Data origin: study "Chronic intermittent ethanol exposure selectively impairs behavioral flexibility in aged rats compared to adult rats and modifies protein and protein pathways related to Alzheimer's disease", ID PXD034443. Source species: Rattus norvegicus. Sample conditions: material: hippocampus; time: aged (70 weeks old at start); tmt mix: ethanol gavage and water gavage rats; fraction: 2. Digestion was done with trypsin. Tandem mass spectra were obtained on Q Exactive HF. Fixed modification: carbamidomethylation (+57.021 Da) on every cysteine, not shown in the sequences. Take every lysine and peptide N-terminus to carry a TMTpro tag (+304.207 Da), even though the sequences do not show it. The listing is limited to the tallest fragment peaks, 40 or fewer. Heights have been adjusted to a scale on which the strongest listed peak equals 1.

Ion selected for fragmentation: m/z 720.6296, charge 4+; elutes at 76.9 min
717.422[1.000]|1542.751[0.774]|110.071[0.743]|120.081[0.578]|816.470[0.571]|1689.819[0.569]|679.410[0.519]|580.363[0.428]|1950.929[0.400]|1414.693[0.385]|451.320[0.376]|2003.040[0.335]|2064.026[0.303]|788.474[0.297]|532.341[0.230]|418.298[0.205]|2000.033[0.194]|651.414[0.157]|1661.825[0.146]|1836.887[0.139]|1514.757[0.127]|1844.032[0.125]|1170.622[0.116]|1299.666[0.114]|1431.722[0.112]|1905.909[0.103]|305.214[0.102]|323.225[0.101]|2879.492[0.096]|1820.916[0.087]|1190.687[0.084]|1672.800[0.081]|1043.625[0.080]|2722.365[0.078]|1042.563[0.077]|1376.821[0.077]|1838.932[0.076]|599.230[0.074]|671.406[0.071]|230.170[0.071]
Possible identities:
#1 LNFHPEQEDQFFNLVHEK, probability 99%
PTMs: only the fixed ones; Elemental formula: C120[13C]14H197N29[15N]4O37; Error: -0.2 ppm; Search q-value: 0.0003; Source protein: FAST kinase domain-containing protein 4 (Tbrg4, Q5M9G9); Position in protein: 377-394; Organism: Rattus norvegicus; Neutral mass: 2878.489 Da
What each peak is:
mz,ion
717.422,y3
1542.751,b10
110.071,imm(H)
120.081,imm(F)
816.470,b4
1689.819,b11
679.410,b3
580.363,y2
1950.929,b13
1414.693,b9
451.320,y1
2064.026,b14
788.474,a4
532.341,b2
418.298,b1
651.414,a3
1661.825,a11
1836.887,b12
1514.757,a10
1170.622,b7
1299.666,b8
305.214,tag ion
2879.492,precursor
1820.916,y12-NH3
1190.687,y7
1672.800,b11-NH3
1043.625,y6
1042.563,b6
599.230,internal PEQED